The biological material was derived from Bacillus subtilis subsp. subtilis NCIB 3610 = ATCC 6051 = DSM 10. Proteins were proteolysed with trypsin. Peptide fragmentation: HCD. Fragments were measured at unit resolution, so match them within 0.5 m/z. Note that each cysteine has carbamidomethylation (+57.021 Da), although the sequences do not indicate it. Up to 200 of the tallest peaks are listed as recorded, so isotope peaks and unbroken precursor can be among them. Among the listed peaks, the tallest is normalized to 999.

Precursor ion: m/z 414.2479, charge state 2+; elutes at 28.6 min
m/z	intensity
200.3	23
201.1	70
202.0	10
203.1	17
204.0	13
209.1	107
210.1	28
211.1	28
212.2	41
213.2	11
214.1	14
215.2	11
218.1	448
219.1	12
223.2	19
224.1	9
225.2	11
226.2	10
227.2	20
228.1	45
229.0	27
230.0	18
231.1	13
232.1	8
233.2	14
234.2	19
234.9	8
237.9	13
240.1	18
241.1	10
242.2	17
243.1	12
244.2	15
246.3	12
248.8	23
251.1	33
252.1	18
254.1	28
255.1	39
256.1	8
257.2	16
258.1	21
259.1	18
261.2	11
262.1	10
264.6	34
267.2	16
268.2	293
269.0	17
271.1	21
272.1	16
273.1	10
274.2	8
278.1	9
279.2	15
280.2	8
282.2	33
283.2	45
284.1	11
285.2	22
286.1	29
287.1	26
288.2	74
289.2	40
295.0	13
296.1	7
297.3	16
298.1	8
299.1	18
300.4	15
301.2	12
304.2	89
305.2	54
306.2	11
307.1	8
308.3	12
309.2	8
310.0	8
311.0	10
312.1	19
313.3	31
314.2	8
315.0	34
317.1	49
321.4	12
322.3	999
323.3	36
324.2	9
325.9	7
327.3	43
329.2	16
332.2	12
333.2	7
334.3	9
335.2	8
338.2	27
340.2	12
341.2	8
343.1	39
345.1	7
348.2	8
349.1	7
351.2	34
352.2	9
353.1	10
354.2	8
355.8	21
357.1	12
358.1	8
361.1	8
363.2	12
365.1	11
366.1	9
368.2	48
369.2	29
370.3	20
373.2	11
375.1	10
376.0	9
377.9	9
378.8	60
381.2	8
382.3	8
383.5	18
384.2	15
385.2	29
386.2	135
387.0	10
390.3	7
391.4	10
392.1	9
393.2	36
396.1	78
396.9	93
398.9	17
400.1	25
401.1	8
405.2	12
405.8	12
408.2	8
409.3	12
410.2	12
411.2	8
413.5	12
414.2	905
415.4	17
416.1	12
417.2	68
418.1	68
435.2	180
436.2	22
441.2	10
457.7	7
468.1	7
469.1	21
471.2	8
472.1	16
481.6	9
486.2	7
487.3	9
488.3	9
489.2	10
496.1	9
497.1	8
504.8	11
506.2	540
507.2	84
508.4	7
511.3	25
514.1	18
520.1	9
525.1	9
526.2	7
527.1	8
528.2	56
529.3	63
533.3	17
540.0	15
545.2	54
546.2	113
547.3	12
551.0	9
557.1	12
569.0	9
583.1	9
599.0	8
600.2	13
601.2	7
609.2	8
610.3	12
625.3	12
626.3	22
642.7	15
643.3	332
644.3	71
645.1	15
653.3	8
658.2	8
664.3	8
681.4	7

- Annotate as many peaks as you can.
    435.2 y_3
  506.2 y_4
  643.3 y_5
  393.2 b_4
  417.2 y_3-H2O
  418.1 y_3-NH3
  626.3 y_5-NH3
  304.2 b_3-H2O or y_2-H2O
  436.2 y_3 iso1
  507.2 y_4 iso1
  644.3 y_5 iso1

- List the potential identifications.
  AIHALFR, probability 0.99

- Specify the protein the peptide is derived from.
  Indole-3-glycerol phosphate synthase (trpC, P03964), residues 242 to 248.